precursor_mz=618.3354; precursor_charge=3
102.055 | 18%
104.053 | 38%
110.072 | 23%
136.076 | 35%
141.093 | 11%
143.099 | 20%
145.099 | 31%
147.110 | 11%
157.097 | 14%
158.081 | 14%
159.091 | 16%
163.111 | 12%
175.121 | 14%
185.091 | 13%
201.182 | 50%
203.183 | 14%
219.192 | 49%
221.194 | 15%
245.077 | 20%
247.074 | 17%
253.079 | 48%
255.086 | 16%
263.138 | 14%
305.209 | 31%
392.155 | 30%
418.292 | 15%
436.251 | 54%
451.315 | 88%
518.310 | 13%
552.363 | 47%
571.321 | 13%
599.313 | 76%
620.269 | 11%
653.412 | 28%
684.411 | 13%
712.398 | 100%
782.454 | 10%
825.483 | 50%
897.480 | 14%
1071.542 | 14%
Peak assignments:
* 451.32 = y1+
* 552.36 = y2+
* 653.41 = y3+
* 782.45 = y4+
* 897.48 = y5+
* 436.25 = b1+
* 599.31 = b2+
* 712.40 = b3+
* 825.48 = b4+
* 1071.54 = b6+
* 571.32 = a2+
* 245.08 = int(DE)
* 247.07 = int(MD)
* 102.06 = imm(E)
* 104.05 = imm(M)
* 136.08 = imm(Y)
* 305.21 = tag ion
Top candidate: [iTRAQ8plex]-MYLLMDETTK[iTRAQ8plex]
Reliability: secure, 99%
Precursor error: -5.0 ppm
Matched intensity: 58%
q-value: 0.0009
Precursor neutral mass: 1851.984 Da

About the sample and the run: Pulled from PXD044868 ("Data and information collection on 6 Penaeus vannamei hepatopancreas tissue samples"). Organism(s): Penaeus vannamei. Recorded for this sample: material: hepatopancreas; treatment: white spot syndrome virus infection; time: 12 h post infection. Protein digestion was performed with trypsin. Recorded on Q Exactive HF.